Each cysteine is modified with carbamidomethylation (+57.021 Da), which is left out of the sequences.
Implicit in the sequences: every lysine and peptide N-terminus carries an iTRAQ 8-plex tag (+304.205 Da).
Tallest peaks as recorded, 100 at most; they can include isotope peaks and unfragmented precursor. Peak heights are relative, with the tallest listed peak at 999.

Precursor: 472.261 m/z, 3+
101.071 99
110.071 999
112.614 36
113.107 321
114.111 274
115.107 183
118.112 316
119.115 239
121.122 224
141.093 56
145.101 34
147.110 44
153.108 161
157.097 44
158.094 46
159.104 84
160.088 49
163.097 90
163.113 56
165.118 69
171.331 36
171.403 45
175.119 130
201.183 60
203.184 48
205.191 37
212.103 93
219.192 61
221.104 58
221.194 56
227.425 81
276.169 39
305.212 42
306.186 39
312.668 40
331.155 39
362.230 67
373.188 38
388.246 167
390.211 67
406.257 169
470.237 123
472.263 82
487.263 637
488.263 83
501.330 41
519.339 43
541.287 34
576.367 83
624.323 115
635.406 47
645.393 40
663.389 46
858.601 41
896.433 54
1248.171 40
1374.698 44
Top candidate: TIGSQHPNTR
Estimated confidence: confident, 99%
Mods: only the fixed ones | Elemental formula: C52[13C]7H99N20[15N]O19 | Theoretical neutral mass: 1413.7631 Da | Bonds covered: 9 of 9 | Organism: Capra hircus | Observed mass: 1413.761 Da | Order not fixed by the main ion series: none
Ions assigned:
110.071 H immonium
487.263 y4
113.107 reporter
118.112 reporter
114.111 reporter
119.115 reporter
121.122 reporter
115.107 reporter
406.257 b1
175.119 y1
470.237 y4-NH3
624.323 y5
101.071 Q immonium
212.103 internal PN
488.263 y4 13C
576.367 b3
472.263 p^3
390.211 y3
896.433 y8
635.406 a4
663.389 b4
158.094 y1-NH3
519.339 b2
305.212 tag ion
501.330 b2-H2O
645.393 b4-H2O
312.668 y5^2
276.169 y2
373.188 y3-NH3

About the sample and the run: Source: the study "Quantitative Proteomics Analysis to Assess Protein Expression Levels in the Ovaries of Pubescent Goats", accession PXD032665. Biological source: Capra hircus. The sample: strain: Anhui white goat; material: ovary; itraq mix: prepubertal and pubertal ovaries. The peptides result from digestion with trypsin. The mass spectrometer was Q Exactive HF.